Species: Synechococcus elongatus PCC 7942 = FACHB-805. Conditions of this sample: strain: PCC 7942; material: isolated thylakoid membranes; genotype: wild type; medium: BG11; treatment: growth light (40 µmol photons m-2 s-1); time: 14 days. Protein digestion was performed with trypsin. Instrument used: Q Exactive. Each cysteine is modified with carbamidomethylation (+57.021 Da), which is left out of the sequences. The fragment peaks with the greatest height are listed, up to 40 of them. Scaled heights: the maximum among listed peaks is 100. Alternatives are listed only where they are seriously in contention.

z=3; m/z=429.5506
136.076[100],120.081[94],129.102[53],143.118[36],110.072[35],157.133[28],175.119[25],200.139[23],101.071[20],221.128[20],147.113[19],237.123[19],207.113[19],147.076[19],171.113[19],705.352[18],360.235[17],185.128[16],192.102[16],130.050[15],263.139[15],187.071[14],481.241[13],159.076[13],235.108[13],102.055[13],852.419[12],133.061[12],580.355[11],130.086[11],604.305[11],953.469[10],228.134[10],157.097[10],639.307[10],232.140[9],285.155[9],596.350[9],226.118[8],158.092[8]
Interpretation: VAYTFTEDGRK [high]
Modified residues: none
Molecular formula: C57H87N15O19
Calculated monoisotopic mass: 1285.6303 Da
Explained intensity: 54%
Bond coverage: 7 of 10
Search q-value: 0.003
Protein match: Large ribosomal subunit protein uL24 (rplX, Q31L18)
Protein positions: 91-101
Species: Synechococcus elongatus
Order taken from the database: V1-A2, E7-D8, G9-R10
What each peak is: imm(Y) (136.076), imm(F) (120.081), y1-18 (129.102), a2 (143.118), y1 (147.113), internal-AY-28 (207.113), b2 (171.113), y6 (705.352), y3 (360.235), internal-AY (235.108), imm(E) (102.055), y7 (852.419), y1-17 (130.086), y5 (604.305), y8 (953.469)